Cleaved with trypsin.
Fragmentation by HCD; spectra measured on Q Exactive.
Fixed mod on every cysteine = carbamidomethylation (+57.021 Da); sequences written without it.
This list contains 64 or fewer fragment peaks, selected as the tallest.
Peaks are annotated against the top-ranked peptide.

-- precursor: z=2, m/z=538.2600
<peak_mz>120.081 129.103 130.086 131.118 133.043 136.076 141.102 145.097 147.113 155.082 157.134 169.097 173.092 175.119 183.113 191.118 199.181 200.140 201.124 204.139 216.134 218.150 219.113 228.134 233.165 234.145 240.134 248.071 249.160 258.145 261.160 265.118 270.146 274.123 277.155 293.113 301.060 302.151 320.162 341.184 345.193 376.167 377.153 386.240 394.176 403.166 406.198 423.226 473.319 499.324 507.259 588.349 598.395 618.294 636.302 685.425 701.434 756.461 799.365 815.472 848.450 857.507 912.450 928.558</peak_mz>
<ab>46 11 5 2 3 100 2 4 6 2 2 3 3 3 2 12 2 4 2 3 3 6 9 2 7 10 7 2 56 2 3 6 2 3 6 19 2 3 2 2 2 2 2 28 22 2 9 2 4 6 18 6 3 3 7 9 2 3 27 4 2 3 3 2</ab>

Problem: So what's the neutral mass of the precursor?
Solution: 1074.505 Da [(m/z − 1.00728) × 2].

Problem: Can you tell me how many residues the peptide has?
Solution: Number of residues: 8.

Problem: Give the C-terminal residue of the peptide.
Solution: K = lysine.

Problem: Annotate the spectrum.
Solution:
147.113: y1 +K
234.145: y2 +S
394.176: y3 +C
507.259: y4 +L
636.302: y5 +E
799.365: y6 +Y
912.450: y7 +I
277.155: b2 +YI
129.103: y1-18
130.086: y1-17
216.134: y2-18
376.167: y3-18
377.153: y3-17
618.294: y5-18
249.160: a2
248.071: int(CS)
265.118: int(YE-28)
274.123: int(LC)
293.113: int(YE)
403.166: int(ELC)
406.198: int(IYE)
133.043: Imm-C(cam)
136.076: Imm-Y

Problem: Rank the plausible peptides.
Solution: YIYELCSK
Confidence: very strong, 99%
Close rivals: n/a

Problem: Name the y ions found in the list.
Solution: y1, y2, y3, y4, y5, y6 and y7.

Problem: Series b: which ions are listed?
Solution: b2.

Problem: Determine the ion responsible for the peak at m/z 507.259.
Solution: m/z 507.259 corresponds to y4, i.e. the last 4 residues (LCSK), charge 1+.